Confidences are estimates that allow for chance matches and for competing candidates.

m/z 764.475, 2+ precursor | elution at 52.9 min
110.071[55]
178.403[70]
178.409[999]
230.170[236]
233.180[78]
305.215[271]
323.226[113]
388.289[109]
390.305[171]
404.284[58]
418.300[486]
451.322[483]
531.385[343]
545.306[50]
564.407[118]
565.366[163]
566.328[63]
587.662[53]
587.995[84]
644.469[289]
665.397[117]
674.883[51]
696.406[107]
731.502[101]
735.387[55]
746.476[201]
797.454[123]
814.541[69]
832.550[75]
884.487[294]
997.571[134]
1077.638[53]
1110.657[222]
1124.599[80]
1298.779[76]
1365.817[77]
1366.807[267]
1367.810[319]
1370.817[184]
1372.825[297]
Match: (tmtpro)-ILISTMNK(tmtpro)
Probability: 99%
Backbone bonds with an ion: 7 of 7
From protein: Dynactin subunit 1 (DCTN1, Q14203)
Location: 895-902
Measured neutral mass: 1526.935 Da
Residues whose order the peaks leave open: none
Annotation: 305.215: intact tag, 390.305: a1, 418.300: b1, 451.322: y1, 531.385: b2, 565.366: y2, 644.469: b3, 696.406: y3, 731.502: b4, 797.454: y4, 814.541: b5-H2O, 832.550: b5, 884.487: y5, 997.571: y6, 1077.638: b7, 1110.657: y7

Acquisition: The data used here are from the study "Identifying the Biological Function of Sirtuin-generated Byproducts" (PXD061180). The analysed material came from Homo sapiens. Sample conditions: strain: HCT116; material: cell lysate; extract: soluble fraction after 48-58 °C heat gradient; multiplexed treatments: water control, O-acetyl-ADP-ribose, ADP-ribose, nicotinamide, NAD, AMP (1 mM each). The proteins had been digested by trypsin. Data were collected with HCD fragmentation on Orbitrap Fusion Lumos.